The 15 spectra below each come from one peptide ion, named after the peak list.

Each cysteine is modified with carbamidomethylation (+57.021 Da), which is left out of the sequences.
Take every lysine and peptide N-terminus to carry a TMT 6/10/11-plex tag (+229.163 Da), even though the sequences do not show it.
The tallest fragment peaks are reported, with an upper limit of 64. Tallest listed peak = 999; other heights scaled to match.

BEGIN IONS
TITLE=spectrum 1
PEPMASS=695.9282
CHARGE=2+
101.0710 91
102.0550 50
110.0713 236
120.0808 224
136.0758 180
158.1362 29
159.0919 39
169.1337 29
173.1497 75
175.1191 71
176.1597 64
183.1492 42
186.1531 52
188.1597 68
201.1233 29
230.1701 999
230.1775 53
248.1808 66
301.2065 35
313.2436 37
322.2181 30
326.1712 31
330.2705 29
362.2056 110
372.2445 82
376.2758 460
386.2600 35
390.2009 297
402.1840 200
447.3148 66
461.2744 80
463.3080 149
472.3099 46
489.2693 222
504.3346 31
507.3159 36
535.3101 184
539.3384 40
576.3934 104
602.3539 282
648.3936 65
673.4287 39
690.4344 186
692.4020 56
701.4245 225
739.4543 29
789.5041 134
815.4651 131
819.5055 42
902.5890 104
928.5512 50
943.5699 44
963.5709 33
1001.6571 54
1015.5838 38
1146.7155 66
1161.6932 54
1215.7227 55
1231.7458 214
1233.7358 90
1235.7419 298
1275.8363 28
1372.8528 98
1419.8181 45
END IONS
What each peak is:
376.2758 y1+
463.3080 y2+
576.3934 y3+
690.4344 y4+
789.5041 y5+
902.5890 y6+
1001.6571 y7+
390.2009 b1+
489.2693 b2+
602.3539 b3+
701.4245 b4+
815.4651 b5+
928.5512 b6+
1015.5838 b7+
362.2056 a1+
461.2744 a2+
673.4287 a4+
230.1701 cleaved tag
Peptide candidates:
* CVLVNLSK (99%)
PTMs: only the fixed ones | Calculated mass: 1389.8420 Da | Organism: Homo sapiens

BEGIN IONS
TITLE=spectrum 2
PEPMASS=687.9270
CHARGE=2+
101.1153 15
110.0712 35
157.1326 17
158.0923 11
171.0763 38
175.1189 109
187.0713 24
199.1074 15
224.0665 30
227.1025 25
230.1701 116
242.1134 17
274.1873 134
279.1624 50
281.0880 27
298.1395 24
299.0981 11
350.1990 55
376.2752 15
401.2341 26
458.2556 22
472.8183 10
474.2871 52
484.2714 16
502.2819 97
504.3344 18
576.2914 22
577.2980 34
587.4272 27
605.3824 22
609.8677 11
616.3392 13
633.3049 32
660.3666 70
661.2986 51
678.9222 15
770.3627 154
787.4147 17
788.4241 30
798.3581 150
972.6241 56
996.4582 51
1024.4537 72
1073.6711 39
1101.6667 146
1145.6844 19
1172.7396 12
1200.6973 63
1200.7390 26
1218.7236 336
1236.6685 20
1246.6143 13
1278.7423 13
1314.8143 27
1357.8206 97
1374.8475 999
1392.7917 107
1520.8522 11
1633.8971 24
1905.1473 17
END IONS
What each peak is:
175.1189 y1+
274.1873 y2+
788.4241 y7+
587.4272 b1+
972.6241 b5+
1101.6667 b6+
1200.7390 b7+
158.0923 y1-NH3+
1073.6711 a6+
1172.7396 a7+
678.9222 precursor-H2O++
1374.8475 precursor+
230.1701 cleaved tag
Peptide candidates:
* KVSAQEVR (85%)
PTMs: only the fixed ones | Calculated mass: 1373.8396 Da | Organism: Homo sapiens

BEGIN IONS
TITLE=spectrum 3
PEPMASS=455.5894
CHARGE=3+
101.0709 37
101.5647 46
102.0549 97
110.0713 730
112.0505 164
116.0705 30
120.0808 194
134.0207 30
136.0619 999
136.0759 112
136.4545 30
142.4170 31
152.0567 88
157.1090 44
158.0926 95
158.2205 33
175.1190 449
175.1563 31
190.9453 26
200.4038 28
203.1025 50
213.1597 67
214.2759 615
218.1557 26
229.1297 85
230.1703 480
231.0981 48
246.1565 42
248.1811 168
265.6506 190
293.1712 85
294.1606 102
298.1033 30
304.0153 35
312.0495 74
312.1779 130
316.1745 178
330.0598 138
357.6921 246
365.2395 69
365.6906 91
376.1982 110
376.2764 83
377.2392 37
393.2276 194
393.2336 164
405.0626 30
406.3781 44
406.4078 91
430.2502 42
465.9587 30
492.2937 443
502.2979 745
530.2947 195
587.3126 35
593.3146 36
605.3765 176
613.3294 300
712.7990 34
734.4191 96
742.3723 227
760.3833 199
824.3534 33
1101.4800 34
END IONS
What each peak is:
175.1190 y1+
246.1565 y2+
393.2276 y3+
492.2937 y4+
605.3765 y5+
734.4191 y6+
393.2336 b1+
530.2947 b2+
265.6506 b2++
316.1745 b3++
760.3833 b4+
157.1090 y1-H2O+
158.0926 y1-NH3+
229.1297 y2-NH3+
376.1982 y3-NH3+
613.3294 b3-H2O+
742.3723 b4-H2O+
365.2395 a1+
502.2979 a2+
203.1025 int. TE-CO
213.1597 int. IV
231.0981 int. TE
102.0549 imm(E)
110.0713 imm(H)
120.0808 imm(F)
136.0759 imm(Y)
230.1703 cleaved tag
Peptide candidates:
* YHTEIVFAR (99%)
PTMs: only the fixed ones | Calculated mass: 1363.7451 Da | Organism: Homo sapiens

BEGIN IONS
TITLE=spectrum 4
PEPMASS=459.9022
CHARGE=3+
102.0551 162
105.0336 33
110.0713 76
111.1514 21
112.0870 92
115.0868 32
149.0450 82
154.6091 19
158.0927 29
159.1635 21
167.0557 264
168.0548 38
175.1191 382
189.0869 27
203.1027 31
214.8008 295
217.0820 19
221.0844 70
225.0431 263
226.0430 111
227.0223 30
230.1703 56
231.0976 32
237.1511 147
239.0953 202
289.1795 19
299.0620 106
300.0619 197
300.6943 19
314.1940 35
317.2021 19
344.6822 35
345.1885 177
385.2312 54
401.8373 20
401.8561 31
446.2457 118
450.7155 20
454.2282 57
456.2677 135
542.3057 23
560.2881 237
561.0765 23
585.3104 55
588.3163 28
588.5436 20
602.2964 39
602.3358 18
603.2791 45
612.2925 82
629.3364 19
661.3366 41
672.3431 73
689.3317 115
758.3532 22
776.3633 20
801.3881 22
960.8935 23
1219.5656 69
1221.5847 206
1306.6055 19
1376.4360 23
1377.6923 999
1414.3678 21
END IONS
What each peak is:
175.1191 y1+
237.1511 y4++
602.3358 y5+
345.1885 y6++
317.2021 b1+
446.2457 b2+
560.2881 b3+
689.3317 b4+
776.3633 b5+
602.2964 b9++
158.0927 y1-NH3+
314.1940 y2-NH3+
385.2312 y3-NH3+
456.2677 y4-NH3+
585.3104 y5-NH3+
672.3431 y6-NH3+
801.3881 y7-NH3+
758.3532 b5-H2O+
661.3366 a4+
454.2282 precursor-NH3+++
1377.6923 precursor+
102.0551 imm(E)
112.0870 imm(R-NH3)
230.1703 cleaved tag
Peptide candidates:
* SENESEAARR (99%)
PTMs: only the fixed ones | Calculated mass: 1376.6847 Da | Organism: Homo sapiens

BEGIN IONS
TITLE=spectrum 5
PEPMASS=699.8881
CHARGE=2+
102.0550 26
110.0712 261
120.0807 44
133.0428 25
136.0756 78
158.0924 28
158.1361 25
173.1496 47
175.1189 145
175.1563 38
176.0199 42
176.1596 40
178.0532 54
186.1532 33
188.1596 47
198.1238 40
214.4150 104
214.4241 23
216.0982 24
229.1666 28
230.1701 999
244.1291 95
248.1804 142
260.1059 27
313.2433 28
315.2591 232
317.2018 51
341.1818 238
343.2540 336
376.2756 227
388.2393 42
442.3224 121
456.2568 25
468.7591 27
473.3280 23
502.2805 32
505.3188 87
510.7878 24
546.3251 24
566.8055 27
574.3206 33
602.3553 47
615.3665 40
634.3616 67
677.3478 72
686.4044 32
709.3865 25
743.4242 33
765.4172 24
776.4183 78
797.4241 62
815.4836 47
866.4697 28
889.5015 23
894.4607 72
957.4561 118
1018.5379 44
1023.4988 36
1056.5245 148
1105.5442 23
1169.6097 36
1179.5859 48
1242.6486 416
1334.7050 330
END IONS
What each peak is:
376.2756 y1+
505.3188 y2+
634.3616 y3+
797.4241 y4+
957.4561 y5+
1056.5245 y6+
343.2540 b1+
442.3224 b2+
602.3553 b3+
765.4172 b4+
894.4607 b5+
1023.4988 b6+
315.2591 a1+
866.4697 a5+
102.0550 imm(E)
133.0428 imm(C(cam))
136.0756 imm(Y)
230.1701 cleaved tag
Peptide candidates:
* IVCYEEK (99%)
PTMs: only the fixed ones | Calculated mass: 1397.7630 Da | Organism: Homo sapiens

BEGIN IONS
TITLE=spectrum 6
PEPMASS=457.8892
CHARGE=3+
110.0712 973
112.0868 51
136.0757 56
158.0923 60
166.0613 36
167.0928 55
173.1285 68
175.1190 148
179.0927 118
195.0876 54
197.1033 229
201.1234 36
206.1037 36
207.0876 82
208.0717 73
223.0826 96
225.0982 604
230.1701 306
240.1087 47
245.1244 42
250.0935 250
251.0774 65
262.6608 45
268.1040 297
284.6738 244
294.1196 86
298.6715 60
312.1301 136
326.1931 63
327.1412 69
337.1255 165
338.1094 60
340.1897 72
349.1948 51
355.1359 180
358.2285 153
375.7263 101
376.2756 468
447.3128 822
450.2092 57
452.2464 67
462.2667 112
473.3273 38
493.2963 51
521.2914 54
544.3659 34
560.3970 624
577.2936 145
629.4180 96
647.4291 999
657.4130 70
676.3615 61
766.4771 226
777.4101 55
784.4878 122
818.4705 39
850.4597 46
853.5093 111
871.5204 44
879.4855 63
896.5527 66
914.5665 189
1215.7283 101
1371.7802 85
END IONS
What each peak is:
175.1190 y1+
358.2285 b2+
521.2914 b3+
158.0923 y1-NH3+
493.2963 a3+
112.0868 imm(R-NH3)
136.0757 imm(Y)
230.1701 cleaved tag
Peptide candidates:
* AGYTGTQCER (90%)
PTMs: only the fixed ones | Calculated mass: 1370.6452 Da | Organism: Homo sapiens

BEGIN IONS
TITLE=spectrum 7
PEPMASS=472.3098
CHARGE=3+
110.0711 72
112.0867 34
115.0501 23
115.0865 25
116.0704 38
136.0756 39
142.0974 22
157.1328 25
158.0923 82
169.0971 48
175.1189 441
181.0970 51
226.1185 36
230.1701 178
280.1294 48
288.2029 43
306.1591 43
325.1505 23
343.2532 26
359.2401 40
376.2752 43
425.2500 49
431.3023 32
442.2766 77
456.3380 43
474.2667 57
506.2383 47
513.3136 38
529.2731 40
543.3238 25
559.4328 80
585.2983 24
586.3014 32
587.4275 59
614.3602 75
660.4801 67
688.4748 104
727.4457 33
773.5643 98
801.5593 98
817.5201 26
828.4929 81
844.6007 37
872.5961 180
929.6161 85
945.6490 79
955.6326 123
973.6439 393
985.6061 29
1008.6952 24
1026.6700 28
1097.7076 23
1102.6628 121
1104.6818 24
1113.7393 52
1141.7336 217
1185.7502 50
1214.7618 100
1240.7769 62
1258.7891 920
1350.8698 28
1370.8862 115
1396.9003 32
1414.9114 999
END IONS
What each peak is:
175.1189 y1+
442.2766 y4+
543.3238 y5+
614.3602 y6+
727.4457 y7+
828.4929 y8+
587.4275 b1+
688.4748 b2+
801.5593 b3+
872.5961 b4+
973.6439 b5+
1141.7336 b7+
158.0923 y1-NH3+
425.2500 y4-NH3+
955.6326 b5-H2O+
559.4328 a1+
660.4801 a2+
773.5643 a3+
844.6007 a4+
945.6490 a5+
1113.7393 a7+
1414.9114 precursor+
112.0867 imm(R-NH3)
230.1701 cleaved tag
Peptide candidates:
* KTLATPAVR (99%)
PTMs: only the fixed ones | Calculated mass: 1413.9073 Da | Organism: Homo sapiens

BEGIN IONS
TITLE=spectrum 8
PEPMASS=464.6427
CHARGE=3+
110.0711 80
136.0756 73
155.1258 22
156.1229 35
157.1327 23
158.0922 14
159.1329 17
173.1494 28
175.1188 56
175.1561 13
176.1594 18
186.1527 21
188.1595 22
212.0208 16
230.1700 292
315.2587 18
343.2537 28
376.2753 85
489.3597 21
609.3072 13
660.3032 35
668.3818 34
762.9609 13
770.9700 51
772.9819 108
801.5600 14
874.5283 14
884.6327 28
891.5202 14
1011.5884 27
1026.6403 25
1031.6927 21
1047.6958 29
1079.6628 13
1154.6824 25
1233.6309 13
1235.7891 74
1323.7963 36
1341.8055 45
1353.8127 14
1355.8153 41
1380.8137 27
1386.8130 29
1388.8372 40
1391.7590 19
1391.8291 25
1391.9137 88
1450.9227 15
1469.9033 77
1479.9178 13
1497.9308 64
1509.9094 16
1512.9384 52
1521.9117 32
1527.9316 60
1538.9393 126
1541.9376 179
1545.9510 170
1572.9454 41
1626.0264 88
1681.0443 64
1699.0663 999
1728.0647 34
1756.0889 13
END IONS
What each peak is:
175.1188 y1+
884.6327 b4+
1047.6958 b5+
158.0922 y1-NH3+
1391.9137 precursor+
136.0756 imm(Y)
230.1700 cleaved tag
Peptide candidates:
* VKVVYVAR (90%)
PTMs: only the fixed ones | Calculated mass: 1390.9066 Da

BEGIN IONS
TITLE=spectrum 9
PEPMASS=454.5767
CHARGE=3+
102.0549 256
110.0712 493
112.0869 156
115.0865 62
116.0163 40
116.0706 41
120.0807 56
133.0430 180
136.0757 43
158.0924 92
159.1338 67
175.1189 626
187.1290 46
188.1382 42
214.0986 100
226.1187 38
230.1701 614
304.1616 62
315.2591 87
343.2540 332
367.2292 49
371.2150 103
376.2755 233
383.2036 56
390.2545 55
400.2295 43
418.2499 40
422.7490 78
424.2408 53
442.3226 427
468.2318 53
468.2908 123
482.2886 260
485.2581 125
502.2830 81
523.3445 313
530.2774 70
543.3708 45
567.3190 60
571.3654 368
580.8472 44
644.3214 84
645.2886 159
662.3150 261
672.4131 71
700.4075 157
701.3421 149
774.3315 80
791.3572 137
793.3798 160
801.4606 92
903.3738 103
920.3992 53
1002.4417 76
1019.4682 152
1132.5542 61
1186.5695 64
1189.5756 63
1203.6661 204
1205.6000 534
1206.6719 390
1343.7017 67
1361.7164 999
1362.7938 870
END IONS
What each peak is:
175.1189 y1+
502.2830 y4+
662.3150 y5+
791.3572 y6+
920.3992 y7+
1019.4682 y8+
343.2540 b1+
442.3226 b2+
571.3654 b3+
700.4075 b4+
158.0924 y1-NH3+
371.2150 y3-NH3+
485.2581 y4-NH3+
645.2886 y5-NH3+
774.3315 y6-NH3+
903.3738 y7-NH3+
1002.4417 y8-NH3+
315.2591 a1+
543.3708 a3+
672.4131 a4+
1361.7164 precursor+
102.0549 imm(E)
112.0869 imm(R-NH3)
133.0430 imm(C(cam))
230.1701 cleaved tag
Peptide candidates:
* LVEECNGRR (99%)
PTMs: only the fixed ones | Calculated mass: 1360.7084 Da | Organism: Homo sapiens

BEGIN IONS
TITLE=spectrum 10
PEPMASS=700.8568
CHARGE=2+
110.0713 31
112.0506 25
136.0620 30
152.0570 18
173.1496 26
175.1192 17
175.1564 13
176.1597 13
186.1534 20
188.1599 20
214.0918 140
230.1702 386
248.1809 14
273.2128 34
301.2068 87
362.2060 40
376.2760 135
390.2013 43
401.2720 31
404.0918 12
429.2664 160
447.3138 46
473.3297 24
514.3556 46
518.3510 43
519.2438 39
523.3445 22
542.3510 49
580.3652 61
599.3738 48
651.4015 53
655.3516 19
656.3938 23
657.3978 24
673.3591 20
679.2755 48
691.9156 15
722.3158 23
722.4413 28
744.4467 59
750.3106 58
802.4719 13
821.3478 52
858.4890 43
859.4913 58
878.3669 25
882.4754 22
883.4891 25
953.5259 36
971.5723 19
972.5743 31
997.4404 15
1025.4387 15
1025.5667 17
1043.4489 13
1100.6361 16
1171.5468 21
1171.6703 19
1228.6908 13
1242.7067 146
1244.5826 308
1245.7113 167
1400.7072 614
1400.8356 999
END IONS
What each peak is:
376.2760 y1+
523.3445 y2+
580.3652 y3+
651.4015 y4+
722.4413 y5+
882.4754 y6+
390.2013 b1+
519.2438 b2+
679.2755 b3+
750.3106 b4+
821.3478 b5+
878.3669 b6+
1025.4387 b7+
362.2060 a1+
722.3158 a4+
997.4404 a7+
1400.7072 precursor+
230.1702 cleaved tag
Peptide candidates:
* CECAAGFK (90%)
PTMs: only the fixed ones | Calculated mass: 1399.6994 Da | Organism: Homo sapiens

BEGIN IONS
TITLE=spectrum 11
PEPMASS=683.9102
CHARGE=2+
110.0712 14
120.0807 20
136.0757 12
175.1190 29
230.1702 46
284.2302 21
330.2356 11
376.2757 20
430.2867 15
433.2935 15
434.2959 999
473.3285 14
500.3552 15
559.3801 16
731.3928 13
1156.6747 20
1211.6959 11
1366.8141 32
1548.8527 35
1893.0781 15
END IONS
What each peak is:
376.2757 y1+
430.2867 b2+
731.3928 b4+
1366.8141 precursor+
120.0807 imm(F)
230.1702 cleaved tag
Peptide candidates:
* SLWDFLK (90%)
PTMs: only the fixed ones | Calculated mass: 1365.8062 Da | Organism: Homo sapiens

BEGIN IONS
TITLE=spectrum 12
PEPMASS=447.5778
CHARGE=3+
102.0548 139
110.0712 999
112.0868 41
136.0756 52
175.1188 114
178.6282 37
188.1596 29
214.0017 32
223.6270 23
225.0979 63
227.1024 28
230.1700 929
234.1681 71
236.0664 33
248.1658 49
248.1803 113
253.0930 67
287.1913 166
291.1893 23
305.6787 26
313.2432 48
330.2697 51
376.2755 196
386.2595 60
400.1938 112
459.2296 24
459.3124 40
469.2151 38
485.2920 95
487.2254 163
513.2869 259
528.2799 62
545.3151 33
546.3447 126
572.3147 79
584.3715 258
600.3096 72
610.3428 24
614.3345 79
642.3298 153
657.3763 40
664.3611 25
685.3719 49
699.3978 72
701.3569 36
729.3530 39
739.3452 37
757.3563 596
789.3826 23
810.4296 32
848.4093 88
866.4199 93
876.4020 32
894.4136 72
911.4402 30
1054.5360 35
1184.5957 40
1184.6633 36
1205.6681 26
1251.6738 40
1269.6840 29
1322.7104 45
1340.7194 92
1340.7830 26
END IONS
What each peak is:
584.3715 y3+
699.3978 y4+
1054.5360 y7+
287.1913 b1+
513.2869 b3+
642.3298 b4+
757.3563 b5+
894.4136 b6+
1251.6738 b7+
810.4296 y5-H2O+
739.3452 b5-H2O+
876.4020 b6-H2O+
485.2920 a3+
614.3345 a4+
866.4199 a6+
1340.7194 precursor+
225.0979 int. DH-CO
227.1024 int. PE
253.0930 int. DH
102.0548 imm(E)
110.0712 imm(H)
230.1700 cleaved tag
Peptide candidates:
* GPEEDHKA (99%)
PTMs: only the fixed ones | Calculated mass: 1339.7138 Da | Organism: Homo sapiens

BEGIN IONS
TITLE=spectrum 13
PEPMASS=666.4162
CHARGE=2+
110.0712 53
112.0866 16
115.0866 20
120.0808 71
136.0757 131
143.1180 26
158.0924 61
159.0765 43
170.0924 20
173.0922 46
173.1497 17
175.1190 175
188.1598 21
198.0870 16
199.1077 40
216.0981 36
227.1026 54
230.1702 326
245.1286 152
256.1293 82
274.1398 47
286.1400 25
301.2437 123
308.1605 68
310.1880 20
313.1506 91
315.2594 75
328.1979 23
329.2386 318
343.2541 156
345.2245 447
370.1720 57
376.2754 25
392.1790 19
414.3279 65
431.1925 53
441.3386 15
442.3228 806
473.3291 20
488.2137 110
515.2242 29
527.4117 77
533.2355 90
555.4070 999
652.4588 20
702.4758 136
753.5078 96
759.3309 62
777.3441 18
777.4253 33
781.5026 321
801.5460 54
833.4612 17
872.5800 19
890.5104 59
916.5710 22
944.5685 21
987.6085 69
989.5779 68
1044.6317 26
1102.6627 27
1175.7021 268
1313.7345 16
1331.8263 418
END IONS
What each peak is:
175.1190 y1+
345.2245 y3+
777.4253 y7+
890.5104 y8+
989.5779 y9+
343.2541 b1+
442.3228 b2+
555.4070 b3+
702.4758 b4+
801.5460 b5+
872.5800 b6+
987.6085 b7+
1044.6317 b8+
158.0924 y1-NH3+
328.1979 y3-NH3+
315.2594 a1+
414.3279 a2+
527.4117 a3+
1331.8263 precursor+
286.1400 int. VAD
112.0866 imm(R-NH3)
120.0808 imm(F)
230.1702 cleaved tag
Peptide candidates:
* LVLFVADGLR (99%)
PTMs: only the fixed ones | Calculated mass: 1330.8176 Da | Organism: Homo sapiens

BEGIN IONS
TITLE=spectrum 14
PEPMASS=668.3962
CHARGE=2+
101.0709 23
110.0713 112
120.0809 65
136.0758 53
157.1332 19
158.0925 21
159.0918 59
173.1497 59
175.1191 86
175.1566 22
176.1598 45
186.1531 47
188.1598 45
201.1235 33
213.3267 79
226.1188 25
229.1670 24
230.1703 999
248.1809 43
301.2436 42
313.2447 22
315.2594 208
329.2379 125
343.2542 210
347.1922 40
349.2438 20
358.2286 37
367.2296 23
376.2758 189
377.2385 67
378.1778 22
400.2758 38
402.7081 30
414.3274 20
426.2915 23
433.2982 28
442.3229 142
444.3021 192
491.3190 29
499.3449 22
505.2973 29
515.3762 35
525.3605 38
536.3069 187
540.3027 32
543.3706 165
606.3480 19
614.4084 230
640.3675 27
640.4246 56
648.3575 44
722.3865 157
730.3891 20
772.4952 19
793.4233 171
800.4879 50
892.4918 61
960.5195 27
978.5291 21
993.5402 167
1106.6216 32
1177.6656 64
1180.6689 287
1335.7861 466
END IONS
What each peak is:
376.2758 y1+
536.3069 y2+
722.3865 y3+
793.4233 y4+
892.4918 y5+
993.5402 y6+
343.2542 b1+
444.3021 b2+
543.3706 b3+
614.4084 b4+
800.4879 b5+
960.5195 b6+
426.2915 b2-H2O+
525.3605 b3-H2O+
315.2594 a1+
515.3762 a3+
772.4952 a5+
1335.7861 precursor+
159.0918 imm(W)
230.1703 cleaved tag
Peptide candidates:
* ITVAWCK (99%)
PTMs: only the fixed ones | Calculated mass: 1334.7786 Da | Organism: Homo sapiens

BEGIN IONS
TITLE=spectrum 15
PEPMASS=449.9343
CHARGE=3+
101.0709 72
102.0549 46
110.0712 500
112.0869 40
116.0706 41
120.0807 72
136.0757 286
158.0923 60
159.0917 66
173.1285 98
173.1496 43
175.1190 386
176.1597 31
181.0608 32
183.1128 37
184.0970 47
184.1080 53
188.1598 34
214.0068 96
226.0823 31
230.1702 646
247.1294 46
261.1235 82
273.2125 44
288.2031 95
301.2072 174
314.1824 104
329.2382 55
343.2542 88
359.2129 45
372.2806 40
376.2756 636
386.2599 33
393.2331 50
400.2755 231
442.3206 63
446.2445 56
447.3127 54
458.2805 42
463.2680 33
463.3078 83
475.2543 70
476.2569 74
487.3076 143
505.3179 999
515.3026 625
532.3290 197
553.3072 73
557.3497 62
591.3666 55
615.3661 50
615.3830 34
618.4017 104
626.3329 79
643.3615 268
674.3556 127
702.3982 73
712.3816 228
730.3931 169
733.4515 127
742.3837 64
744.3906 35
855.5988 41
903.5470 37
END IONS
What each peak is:
376.2756 y1+
505.3179 y2+
618.4017 y3+
301.2072 b1+
400.2755 b2+
515.3026 b3+
643.3615 b4+
730.3931 b5+
626.3329 b4-NH3+
712.3816 b5-H2O+
273.2125 a1+
372.2806 a2+
487.3076 a3+
615.3661 a4+
702.3982 a5+
101.0709 imm(Q)
102.0549 imm(E)
230.1702 cleaved tag
Peptide candidates:
* AVDQSIEK (99%)
PTMs: only the fixed ones | Calculated mass: 1346.7811 Da | Organism: Homo sapiens

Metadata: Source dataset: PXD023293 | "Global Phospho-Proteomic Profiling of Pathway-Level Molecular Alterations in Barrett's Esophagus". Source organism: Homo sapiens. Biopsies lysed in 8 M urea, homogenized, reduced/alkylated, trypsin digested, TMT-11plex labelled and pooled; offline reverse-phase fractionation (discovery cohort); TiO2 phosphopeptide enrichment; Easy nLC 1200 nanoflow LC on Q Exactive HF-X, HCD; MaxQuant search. Enzymatic digestion was performed using trypsin. What were the spectra measured on? Q Exactive HF-X. Charge deconvolution was applied to those fragments whose charge was readable.